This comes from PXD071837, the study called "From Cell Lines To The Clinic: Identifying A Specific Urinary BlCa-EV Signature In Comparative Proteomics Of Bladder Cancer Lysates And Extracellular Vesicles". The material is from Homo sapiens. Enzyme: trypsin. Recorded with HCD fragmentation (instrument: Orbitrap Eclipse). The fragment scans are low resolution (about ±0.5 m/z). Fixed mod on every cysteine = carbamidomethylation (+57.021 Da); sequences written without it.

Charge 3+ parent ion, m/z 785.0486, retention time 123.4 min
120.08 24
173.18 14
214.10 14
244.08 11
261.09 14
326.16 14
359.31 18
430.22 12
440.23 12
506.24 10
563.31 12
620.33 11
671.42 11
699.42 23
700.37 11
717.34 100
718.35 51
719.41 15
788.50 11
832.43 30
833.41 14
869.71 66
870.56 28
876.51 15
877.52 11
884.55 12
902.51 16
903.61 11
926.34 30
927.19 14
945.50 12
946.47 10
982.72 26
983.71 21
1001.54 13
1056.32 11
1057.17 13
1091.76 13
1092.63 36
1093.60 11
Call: VNPVEYSIVMEFLDPGGPMMK (99%)
Modifications: none
Calculated monoisotopic mass: 2352.1204 Da
Precursor mass error: +1.5 ppm
Cleavages seen: 10 of 20
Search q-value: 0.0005
Neutral mass: 2352.124 Da
Assigned peaks:
- immonium F, 120.08
- b2, 214.10
- y7++, 359.31
- y4, 506.24
- y5, 563.31
- y6, 620.33
- y7-H2O, 699.42
- y7, 717.34
- y7 isotope, 718.35
- y8, 832.43
- y8 isotope, 833.41
- b8-H2O, 884.55
- b8, 902.51
- b8 isotope, 903.61
- y9, 945.50
- b9, 1001.54
- y10, 1092.63
- y10 isotope, 1093.60